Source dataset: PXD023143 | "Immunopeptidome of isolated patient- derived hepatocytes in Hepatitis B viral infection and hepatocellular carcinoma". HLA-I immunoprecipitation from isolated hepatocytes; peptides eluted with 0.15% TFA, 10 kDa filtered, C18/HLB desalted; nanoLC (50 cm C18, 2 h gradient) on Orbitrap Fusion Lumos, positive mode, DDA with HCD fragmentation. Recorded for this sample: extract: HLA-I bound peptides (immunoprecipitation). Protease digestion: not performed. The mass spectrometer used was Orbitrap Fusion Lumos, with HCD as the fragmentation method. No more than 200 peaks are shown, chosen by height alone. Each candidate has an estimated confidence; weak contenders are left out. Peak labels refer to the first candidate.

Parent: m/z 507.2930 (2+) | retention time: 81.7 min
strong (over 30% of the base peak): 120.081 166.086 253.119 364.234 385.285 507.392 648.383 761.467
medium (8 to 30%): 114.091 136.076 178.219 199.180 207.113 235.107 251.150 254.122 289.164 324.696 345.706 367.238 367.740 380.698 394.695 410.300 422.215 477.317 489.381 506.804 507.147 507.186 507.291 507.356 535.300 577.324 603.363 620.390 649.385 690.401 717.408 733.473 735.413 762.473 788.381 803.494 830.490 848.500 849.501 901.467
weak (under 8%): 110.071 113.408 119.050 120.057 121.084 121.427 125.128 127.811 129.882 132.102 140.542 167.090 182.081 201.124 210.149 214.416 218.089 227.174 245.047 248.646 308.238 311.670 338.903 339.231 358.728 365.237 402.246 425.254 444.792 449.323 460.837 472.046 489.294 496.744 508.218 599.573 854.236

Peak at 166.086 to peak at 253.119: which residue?
The match is serine (S): gap 87.033, residue mass 87.032.

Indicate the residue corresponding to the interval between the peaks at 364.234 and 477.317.
Here the gap is 113.083, a match for leucine or isoleucine (L/I) with its residue mass of 113.084.

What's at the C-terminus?
F (phenylalanine).

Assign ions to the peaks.
166.086 y1 +F
253.119 y2 +S
227.174 b2 +IL
364.234 b3 +H
477.317 b4 +L
648.383 b6 +GN
324.696 b6²⁺
761.467 b7 +I
848.500 b8 +S
235.107 y2-H2O
830.490 b8-H2O
199.180 a2
449.323 a4
620.390 a6
733.473 a7
507.291 p²⁺
201.124 internal-IS
251.150 internal-LH
422.215 internal-HLGN
110.071 imm(H)
120.081 imm(F)
121.084 imm(F)+i
167.090 y1+i
254.122 y2+i
365.237 b3+i
649.385 b6+i
762.473 b7+i
849.501 b8+i

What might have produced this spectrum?
ILHLGNISF
Probability: 0.99

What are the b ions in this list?
b2, b3, b4, b6, b7 and b8.